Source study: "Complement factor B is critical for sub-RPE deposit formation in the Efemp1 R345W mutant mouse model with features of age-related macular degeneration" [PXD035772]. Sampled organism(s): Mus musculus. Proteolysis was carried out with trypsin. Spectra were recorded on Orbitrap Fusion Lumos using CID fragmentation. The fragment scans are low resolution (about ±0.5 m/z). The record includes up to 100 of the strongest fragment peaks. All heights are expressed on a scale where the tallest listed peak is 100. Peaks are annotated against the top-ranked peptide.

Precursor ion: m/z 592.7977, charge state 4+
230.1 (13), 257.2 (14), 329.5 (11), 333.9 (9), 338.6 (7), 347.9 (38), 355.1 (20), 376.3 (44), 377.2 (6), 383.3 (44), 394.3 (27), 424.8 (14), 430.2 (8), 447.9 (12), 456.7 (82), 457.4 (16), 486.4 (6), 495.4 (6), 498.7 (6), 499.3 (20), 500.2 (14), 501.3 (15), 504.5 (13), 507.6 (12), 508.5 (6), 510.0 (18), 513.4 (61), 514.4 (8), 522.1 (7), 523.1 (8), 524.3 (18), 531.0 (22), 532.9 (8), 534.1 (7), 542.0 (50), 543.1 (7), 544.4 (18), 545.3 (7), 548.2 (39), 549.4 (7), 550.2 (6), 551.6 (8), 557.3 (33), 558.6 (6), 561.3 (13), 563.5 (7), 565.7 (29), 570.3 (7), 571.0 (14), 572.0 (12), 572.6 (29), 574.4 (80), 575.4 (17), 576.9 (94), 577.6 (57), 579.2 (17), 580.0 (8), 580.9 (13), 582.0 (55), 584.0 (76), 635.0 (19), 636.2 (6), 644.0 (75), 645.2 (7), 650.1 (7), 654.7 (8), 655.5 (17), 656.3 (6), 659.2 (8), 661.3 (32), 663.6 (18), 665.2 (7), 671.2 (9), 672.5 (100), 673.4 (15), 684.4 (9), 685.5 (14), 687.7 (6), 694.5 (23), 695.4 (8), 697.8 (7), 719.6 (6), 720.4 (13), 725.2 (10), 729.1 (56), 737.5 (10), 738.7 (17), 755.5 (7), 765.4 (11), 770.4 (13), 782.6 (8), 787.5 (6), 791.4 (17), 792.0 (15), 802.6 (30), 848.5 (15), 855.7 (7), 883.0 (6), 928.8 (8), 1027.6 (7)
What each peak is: b4++ 347.9, y1 376.3, y1 13C 377.2, b5++ 383.3, y4++ 394.3, b6++ 456.7, y2-H2O 495.4, y2 513.4, y2 13C 514.4, y7++ 531.0, b8++ 542.0, b3 557.3, y9++ 644.0, y10++ 672.5, b4 694.5, b4 13C 695.4, y11++ 729.1, b5 765.4, b13-H2O++ 782.6, y4 787.5, b13++ 791.4, y12++ 802.6, b14++ 848.5, b15++ 928.8
Proposed peptide: [TMT6plex]-VLDHAM[Oxidation]IGPEGTDNC[Carbamidomethyl]HK[TMT6plex] (99%)
Chemical formula: C94[13C]8H164N26[15N]2O32S2 | Calculated mass: 2367.1717 Da | From protein: Beta-catenin-like protein 1 (Ctnnbl1, Q9CWL8) | Observed mass: 2367.162 Da